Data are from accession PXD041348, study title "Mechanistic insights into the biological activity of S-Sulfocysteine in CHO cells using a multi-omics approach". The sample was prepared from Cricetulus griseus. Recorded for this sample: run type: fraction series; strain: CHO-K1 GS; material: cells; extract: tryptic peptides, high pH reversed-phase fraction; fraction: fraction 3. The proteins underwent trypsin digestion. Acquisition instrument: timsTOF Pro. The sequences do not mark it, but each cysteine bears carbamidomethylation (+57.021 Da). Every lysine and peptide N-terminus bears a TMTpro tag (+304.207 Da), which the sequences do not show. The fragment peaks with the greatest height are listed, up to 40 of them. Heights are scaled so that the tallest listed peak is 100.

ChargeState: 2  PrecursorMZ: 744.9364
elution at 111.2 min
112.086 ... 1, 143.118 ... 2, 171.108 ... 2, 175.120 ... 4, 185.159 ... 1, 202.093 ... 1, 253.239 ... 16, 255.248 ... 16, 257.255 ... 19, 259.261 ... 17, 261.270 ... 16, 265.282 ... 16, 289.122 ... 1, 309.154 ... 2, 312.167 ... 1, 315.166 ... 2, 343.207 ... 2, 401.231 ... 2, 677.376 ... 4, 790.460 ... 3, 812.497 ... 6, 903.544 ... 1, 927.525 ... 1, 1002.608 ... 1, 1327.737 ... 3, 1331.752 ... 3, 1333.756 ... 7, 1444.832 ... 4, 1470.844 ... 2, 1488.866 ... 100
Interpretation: SGIDILVGTPGR
ID confidence: 90%
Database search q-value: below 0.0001; Neutral mass: 1487.858 Da
Matched peaks: y1+ = 175.120, y8+ = 812.497, y9+ = 927.525, b4+ = 677.376, b5+ = 790.460, b6+ = 903.544, b7+ = 1002.608, y3-NH3+ = 312.167, prec+ = 1488.866, immonium R-NH3 = 112.086